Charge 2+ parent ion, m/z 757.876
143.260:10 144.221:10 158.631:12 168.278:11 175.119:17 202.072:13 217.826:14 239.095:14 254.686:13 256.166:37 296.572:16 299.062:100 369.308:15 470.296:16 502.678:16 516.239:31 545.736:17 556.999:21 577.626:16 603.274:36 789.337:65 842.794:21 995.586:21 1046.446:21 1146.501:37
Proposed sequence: AALLTQQADSPEDR
ID confidence: confident
PTMs: none; Molecular formula: C62H103N19O25; Calculated mass: 1513.7372 Da; Explained intensity: 40%; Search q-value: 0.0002; Observed mass: 1513.737 Da; Residues the ladder does not order: A1-L3, A8-D9, P11-D13
Peak annotations:
* 175.119 = y1
* 256.166 = b3
* 470.296 = b5
* 516.239 = y4
* 603.274 = y5
* 789.337 = y7
* 1146.501 = y10

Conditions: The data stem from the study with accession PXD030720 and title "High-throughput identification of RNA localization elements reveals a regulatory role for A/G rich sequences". The sample is from Mus musculus. Sample details: material: RNA pull-down eluate from differentiated neuronal cell lysate; extract: desthiobiotinylated RNA affinity purification. Proteolysis: trypsin. The data come from Q Exactive HF. These are deconvoluted peaks, so an ion of higher charge, the precursor included, can appear at its 1+ m/z.